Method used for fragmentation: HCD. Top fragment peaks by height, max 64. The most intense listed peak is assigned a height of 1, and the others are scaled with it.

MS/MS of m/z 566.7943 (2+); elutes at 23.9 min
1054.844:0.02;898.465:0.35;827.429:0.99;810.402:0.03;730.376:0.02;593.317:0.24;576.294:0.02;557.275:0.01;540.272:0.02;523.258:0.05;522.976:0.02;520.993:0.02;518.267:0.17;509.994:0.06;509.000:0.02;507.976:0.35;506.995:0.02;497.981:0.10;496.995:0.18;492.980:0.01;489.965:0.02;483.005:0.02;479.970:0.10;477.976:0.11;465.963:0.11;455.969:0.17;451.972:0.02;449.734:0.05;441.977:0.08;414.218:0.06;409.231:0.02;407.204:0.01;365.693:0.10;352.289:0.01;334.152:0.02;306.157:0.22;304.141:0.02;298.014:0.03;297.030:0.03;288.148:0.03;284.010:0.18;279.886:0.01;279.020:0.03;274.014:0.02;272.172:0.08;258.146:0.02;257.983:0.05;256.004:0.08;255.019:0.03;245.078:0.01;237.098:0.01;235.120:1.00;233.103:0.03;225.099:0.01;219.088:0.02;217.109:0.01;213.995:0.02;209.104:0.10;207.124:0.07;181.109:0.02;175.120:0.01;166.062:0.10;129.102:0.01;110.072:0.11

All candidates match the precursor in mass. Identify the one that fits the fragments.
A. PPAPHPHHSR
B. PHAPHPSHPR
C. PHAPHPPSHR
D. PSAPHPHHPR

Answer: B

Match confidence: secure, 99%
Explained peaks:
  110.072 H immonium
  175.120 y1
  181.109 int. HA-CO
  207.124 a2
  209.104 int. HA
  217.109 b2-H2O
  225.099 int. SH
  235.120 b2
  272.172 y2
  288.148 b3-H2O
  306.157 b3
  365.693 y6^2+
  409.231 y3
  414.218 y7^2+
  449.734 y8^2+
  518.267 y9^2+
  540.272 b5
  576.294 y5-NH3
  593.317 y5
  730.376 y6
  810.402 y7-NH3
  827.429 y7
  898.465 y8